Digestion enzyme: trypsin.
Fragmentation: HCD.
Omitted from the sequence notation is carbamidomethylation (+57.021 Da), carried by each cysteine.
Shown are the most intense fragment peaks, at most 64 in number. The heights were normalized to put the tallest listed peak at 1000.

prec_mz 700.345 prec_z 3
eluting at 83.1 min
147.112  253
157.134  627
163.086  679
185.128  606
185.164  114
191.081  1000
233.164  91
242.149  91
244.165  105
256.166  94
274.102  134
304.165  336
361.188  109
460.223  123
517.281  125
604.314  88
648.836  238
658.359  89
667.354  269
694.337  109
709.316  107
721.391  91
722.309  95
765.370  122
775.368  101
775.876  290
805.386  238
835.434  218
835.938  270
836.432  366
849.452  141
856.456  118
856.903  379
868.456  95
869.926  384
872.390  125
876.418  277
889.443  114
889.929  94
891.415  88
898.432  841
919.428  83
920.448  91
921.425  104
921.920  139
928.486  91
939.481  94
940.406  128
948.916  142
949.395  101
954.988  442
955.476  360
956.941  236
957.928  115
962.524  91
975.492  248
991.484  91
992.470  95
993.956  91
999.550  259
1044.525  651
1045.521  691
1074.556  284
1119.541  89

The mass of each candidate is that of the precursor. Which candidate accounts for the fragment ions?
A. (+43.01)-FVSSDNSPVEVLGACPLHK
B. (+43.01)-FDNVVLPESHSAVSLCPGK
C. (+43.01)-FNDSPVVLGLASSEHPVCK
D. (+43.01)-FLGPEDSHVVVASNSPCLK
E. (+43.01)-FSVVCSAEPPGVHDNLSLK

The answer is D. How many b and y ions match? 3 for A, 3 for B, 3 for C, 13 for D and 3 for E.

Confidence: 99%
Assigned peaks: 147.11 -> y(1) | 163.09 -> a(1) | 191.08 -> b(1) | 304.17 -> b(2) | 361.19 -> b(3) | 517.28 -> y(4) | 604.31 -> y(5) | 694.34 -> parent-H2O 3+ | 805.39 -> y(7) | 869.93 -> y(16) 2+ | 876.42 -> y(8) | 889.44 -> y(17)-H2O 2+ | 889.93 -> y(17)-NH3 2+ | 898.43 -> y(17) 2+ | 954.99 -> y(18) 2+ | 975.49 -> y(9) | 1074.56 -> y(10)